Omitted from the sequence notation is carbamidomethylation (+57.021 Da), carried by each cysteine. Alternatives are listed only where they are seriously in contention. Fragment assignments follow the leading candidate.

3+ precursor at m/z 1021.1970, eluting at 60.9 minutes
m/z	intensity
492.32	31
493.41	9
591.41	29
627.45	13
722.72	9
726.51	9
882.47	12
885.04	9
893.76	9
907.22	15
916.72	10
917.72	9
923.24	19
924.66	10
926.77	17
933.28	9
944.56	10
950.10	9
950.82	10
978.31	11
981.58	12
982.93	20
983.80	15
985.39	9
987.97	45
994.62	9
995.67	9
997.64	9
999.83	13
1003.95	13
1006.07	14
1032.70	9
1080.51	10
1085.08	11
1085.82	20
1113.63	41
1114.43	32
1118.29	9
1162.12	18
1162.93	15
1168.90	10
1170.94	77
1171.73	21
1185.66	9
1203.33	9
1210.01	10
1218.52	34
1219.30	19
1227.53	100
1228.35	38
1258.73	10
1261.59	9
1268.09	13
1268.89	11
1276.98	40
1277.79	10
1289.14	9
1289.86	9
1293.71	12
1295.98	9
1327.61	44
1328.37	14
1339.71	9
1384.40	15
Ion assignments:
627.45	y6
726.51	y7 +V
1293.71	y12
926.77	y17²⁺
1085.08	y20²⁺ +TTD
1113.63	y21²⁺ +G
1170.94	y22²⁺ +N
1227.53	y23²⁺ +L
1276.98	y24²⁺ +V
1327.61	y25²⁺ +T
1339.71	b13
885.04	b17²⁺
1168.90	b22²⁺
1218.52	b23²⁺ +V
1289.14	b25²⁺ +AA
492.32	b5-H2O
591.41	b6-H2O
994.62	y9 or b10
493.41	b5-H2O isotope
First choice: [Delta:H(2)C(2)]-IGVLTVLNGTTDEETAKDIAMHVAAVNPR [60%]
Neutral mass: 3060.569 Da

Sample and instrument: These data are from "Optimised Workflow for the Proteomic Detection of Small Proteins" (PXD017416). Taxonomy: Bacillus subtilis subsp. subtilis str. 168. Conditions of this sample: strain: 168 trp+; material: cells (intracellular proteins); extract: Arg-C digest; method: LTQ Orbitrap Elite, CID. The fragmentation method was CID. The fragment scans are low resolution (about ±0.5 m/z).